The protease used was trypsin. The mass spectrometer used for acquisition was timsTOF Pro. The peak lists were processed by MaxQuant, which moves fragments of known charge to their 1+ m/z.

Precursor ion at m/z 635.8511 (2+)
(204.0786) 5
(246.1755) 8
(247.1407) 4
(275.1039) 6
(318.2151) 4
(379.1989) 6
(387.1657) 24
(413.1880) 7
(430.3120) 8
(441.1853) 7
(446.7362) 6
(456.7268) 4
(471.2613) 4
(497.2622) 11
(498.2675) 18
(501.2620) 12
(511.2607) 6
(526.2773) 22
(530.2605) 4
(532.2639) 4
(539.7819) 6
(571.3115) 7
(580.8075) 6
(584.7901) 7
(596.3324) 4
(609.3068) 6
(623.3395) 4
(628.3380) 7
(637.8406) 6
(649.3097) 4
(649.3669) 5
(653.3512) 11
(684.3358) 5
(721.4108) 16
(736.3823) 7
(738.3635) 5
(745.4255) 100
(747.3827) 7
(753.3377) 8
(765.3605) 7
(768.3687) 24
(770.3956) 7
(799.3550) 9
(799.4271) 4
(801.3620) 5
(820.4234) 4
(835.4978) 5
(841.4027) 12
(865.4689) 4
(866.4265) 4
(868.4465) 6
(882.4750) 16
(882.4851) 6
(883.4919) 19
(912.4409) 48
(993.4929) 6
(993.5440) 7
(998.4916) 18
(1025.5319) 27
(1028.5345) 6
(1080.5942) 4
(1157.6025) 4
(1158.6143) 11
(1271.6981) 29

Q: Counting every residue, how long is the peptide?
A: It has 11 residues.

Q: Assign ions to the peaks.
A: 745.43 y7; 882.49 y8; 1157.60 y10; 526.28 b4; 623.34 b5; 841.40 b7; 912.44 b8; 456.73 b8²⁺; 1025.53 b9; 865.47 y8-NH3; 497.26 y9-NH3²⁺

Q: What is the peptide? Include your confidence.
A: LFQHPSMAIVK [confident, 99%]

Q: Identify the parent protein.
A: DnaJ heat shock protein family (Hsp40) member C13 (Dnajc13, D4AFX7), residues 569 to 579.

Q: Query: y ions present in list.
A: y7, y8 and y10.

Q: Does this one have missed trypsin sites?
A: Missed sites: 0.